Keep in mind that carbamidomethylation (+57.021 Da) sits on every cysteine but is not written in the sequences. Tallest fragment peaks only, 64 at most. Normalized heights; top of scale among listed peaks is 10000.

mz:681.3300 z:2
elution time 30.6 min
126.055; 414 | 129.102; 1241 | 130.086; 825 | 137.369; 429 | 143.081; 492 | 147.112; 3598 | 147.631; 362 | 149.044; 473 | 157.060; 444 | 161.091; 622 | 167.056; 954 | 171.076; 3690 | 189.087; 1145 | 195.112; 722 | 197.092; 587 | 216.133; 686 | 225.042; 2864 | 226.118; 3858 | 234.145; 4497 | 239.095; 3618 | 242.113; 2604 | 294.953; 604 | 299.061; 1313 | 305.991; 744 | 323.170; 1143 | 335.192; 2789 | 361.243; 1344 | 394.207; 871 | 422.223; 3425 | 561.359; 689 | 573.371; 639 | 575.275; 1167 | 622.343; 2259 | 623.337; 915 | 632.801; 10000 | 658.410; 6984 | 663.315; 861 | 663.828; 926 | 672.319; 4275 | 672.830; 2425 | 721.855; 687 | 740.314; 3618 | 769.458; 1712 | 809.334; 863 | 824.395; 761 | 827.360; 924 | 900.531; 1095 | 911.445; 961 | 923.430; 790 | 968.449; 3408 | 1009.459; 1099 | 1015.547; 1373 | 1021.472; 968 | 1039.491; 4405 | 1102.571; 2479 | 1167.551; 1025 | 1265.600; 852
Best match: PPQAGSSDSLSTSK 0.99
Mods: none
Elemental formula: C55H92N16O24
Share of listed intensity explained: 62%
Cleavages seen: 12 of 13
Source protein: Protein AF-17 (MLLT6, P55198)
Residues: 782-795
Measured neutral mass: 1360.645 Da
Labelled peaks:
129.102  y1-H2O
130.086  y1-NH3
147.112  y1
161.091  ST-CO internal
171.076  ST-H2O internal
189.087  ST internal
195.112  b2
216.133  y2-H2O
226.118  PQ internal
234.145  y2
323.170  b3
335.192  y3
394.207  b4
422.223  y4
575.275  y12-H2O++
622.343  y6
632.801  y13++
672.319  prec-H2O++
740.314  b8
809.334  b9-H2O
824.395  y8
827.360  b9
911.445  y9
968.449  y10
1009.459  b11-H2O
1021.472  y11-H2O
1039.491  y11
1167.551  y12

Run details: Biological source: Homo sapiens. Peptides were fragmented with HCD.